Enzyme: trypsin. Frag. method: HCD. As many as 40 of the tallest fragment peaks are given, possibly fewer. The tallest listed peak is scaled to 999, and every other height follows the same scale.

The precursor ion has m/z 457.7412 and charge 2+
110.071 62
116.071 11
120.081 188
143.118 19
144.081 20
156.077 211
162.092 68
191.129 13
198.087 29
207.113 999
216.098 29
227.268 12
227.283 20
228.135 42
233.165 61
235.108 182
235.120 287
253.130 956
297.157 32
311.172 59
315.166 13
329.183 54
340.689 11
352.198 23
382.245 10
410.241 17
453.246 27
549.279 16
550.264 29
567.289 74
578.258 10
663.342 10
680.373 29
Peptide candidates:
* SFINTVPH | 0.99
Formula: C42H63N11O12
Intensity explained: 93%
Observed mass: 913.468 Da
Peptide ends: one end was not made by the enzyme
Peak annotations:
immonium H 110.071
immonium F 120.081
y1+ 156.077
int(NT-H2O) 198.087
a2+ 207.113
int(NT) 216.098
int(IN) 228.135
b2+ 235.108
y2-H2O+ 235.120
y2+ 253.130
int(NTV-H2O) 297.157
int(INT-H2O) 311.172
int(NTV) 315.166
int(INT) 329.183
y6++ 340.689
y3+ 352.198
y4+ 453.246
y5-H2O+ 549.279
y5-NH3+ 550.264
y5+ 567.289
y6-NH3+ 663.342
y6+ 680.373